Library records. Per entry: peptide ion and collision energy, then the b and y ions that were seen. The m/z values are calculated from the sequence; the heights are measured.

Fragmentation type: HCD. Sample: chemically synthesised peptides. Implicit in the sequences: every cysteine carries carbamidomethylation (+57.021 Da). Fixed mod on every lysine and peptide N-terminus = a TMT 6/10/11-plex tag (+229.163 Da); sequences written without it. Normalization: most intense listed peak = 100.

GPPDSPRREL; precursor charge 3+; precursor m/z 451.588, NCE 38
Mz:757.43 rel:2 id:y6+
Mz:683.36 rel:4 id:b5+
Mz:596.32 rel:97 id:b4+
Mz:533.79 rel:8 id:y9++
Mz:485.26 rel:2 id:y8++
Mz:417.25 rel:5 id:y3+
Mz:384.24 rel:25 id:b2+
Mz:379.22 rel:100 id:y6++
Mz:335.70 rel:4 id:y5++
Mz:287.19 rel:81 id:b1+
Mz:132.10 rel:3 id:y1+

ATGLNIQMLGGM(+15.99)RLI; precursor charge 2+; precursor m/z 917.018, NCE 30
Mz:1532.83 rel:8 id:y14+
Mz:1431.78 rel:9 id:y13+
Mz:1261.68 rel:12 id:y11+
Mz:1228.69 rel:11 id:b10+
Mz:1171.67 rel:52 id:b9+
Mz:1147.63 rel:9 id:y10+
Mz:1058.59 rel:43 id:b8+
Mz:1034.55 rel:27 id:y9+
Mz:927.55 rel:52 id:b7+
Mz:906.49 rel:17 id:y8+
Mz:851.47 rel:47 id:b14++
Mz:799.49 rel:52 id:b6+
Mz:794.93 rel:45 id:b13++
Mz:775.45 rel:21 id:y7+
Mz:686.40 rel:67 id:b5+
Mz:662.37 rel:29 id:y6+
Mz:572.36 rel:63 id:b4+
Mz:459.28 rel:29 id:b3+
Mz:402.26 rel:56 id:b2+
Mz:401.29 rel:15 id:y3+
Mz:301.21 rel:100 id:b1+

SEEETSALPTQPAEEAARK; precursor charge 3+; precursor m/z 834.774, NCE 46
Mz:1426.79 rel:20 id:y11+
Mz:1329.73 rel:4 id:y10+
Mz:1228.68 rel:5 id:y9+
Mz:1100.63 rel:46 id:y8+
Mz:1076.53 rel:16 id:b8+
Mz:1003.57 rel:8 id:y7+
Mz:963.45 rel:61 id:b7+
Mz:932.54 rel:6 id:y6+
Mz:892.41 rel:90 id:b6+
Mz:805.38 rel:48 id:b5+
Mz:803.49 rel:15 id:y5+
Mz:713.90 rel:7 id:y11++
Mz:704.33 rel:92 id:b4+
Mz:674.45 rel:22 id:y4+
Mz:665.37 rel:3 id:y10++
Mz:614.85 rel:2 id:y9++
Mz:603.41 rel:6 id:y3+
Mz:575.29 rel:100 id:b3+
Mz:550.82 rel:21 id:y8++
Mz:532.38 rel:5 id:y2+
Mz:446.24 rel:75 id:b2+
Mz:402.25 rel:9 id:y5++
Mz:376.28 rel:66 id:y1+
Mz:337.73 rel:12 id:y4++
Mz:317.20 rel:45 id:b1+

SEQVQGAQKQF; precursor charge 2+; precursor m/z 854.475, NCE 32
Mz:1391.75 rel:16 id:y10+
Mz:1262.71 rel:28 id:y9+
Mz:1134.65 rel:39 id:y8+
Mz:1057.55 rel:29 id:b8+
Mz:1035.58 rel:67 id:y7+
Mz:929.49 rel:33 id:b7+
Mz:907.52 rel:76 id:y6+
Mz:858.45 rel:23 id:b6+
Mz:850.50 rel:17 id:y5+
Mz:801.43 rel:57 id:b5+
Mz:779.46 rel:29 id:y4+
Mz:771.94 rel:100 id:b10++
Mz:707.91 rel:72 id:b9++
Mz:673.37 rel:53 id:b4+
Mz:651.40 rel:30 id:y3+
Mz:574.30 rel:64 id:b3+
Mz:446.24 rel:42 id:b2+
Mz:317.20 rel:15 id:b1+

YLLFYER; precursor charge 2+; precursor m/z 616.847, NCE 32
Mz:1058.58 rel:37 id:b6+
Mz:929.53 rel:28 id:b5+
Mz:840.46 rel:29 id:y6+
Mz:766.47 rel:72 id:b4+
Mz:727.38 rel:17 id:y5+
Mz:619.40 rel:70 id:b3+
Mz:614.29 rel:15 id:y4+
Mz:506.32 rel:33 id:b2+
Mz:467.22 rel:6 id:y3+
Mz:393.23 rel:34 id:b1+
Mz:304.16 rel:5 id:y2+
Mz:175.12 rel:100 id:y1+

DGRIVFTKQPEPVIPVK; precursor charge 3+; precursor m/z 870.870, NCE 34
Mz:1107.70 rel:4 id:y8+
Mz:1020.11 rel:7 id:b14++
Mz:963.56 rel:9 id:b13++
Mz:914.03 rel:8 id:b12++
Mz:881.60 rel:16 id:y6+
Mz:865.50 rel:33 id:b11++
Mz:800.98 rel:3 id:b10++
Mz:770.47 rel:2 id:b5+
Mz:752.46 rel:24 id:b9++
Mz:688.43 rel:12 id:b8++
Mz:685.48 rel:14 id:y4+
Mz:671.40 rel:2 id:b4+
Mz:572.40 rel:100 id:y3+
Mz:558.32 rel:5 id:b3+
Mz:475.34 rel:6 id:y2+
Mz:376.28 rel:58 id:y1+
Mz:345.20 rel:23 id:b1+
Mz:343.24 rel:2 id:y4++
Mz:286.70 rel:3 id:y3++

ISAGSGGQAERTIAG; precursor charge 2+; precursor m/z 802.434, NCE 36
Mz:1261.61 rel:100 id:y14+
Mz:1174.58 rel:24 id:y13+
Mz:1103.54 rel:27 id:y12+
Mz:1087.56 rel:22 id:b10+
Mz:1046.52 rel:5 id:y11+
Mz:959.49 rel:14 id:y10+
Mz:958.52 rel:15 id:b9+
Mz:902.47 rel:3 id:y9+
Mz:887.48 rel:24 id:b8+
Mz:764.92 rel:27 id:b14++
Mz:759.42 rel:10 id:b7+
Mz:729.40 rel:30 id:b13++
Mz:717.39 rel:6 id:y7+
Mz:702.40 rel:12 id:b6+
Mz:672.86 rel:19 id:b12++
Mz:646.35 rel:6 id:y6+
Mz:645.38 rel:17 id:b5+
Mz:622.33 rel:30 id:b11++
Mz:558.34 rel:17 id:b4+
Mz:517.31 rel:29 id:y5+
Mz:501.32 rel:20 id:b3+
Mz:430.29 rel:30 id:b2+
Mz:343.25 rel:70 id:b1+
Mz:147.08 rel:3 id:y2+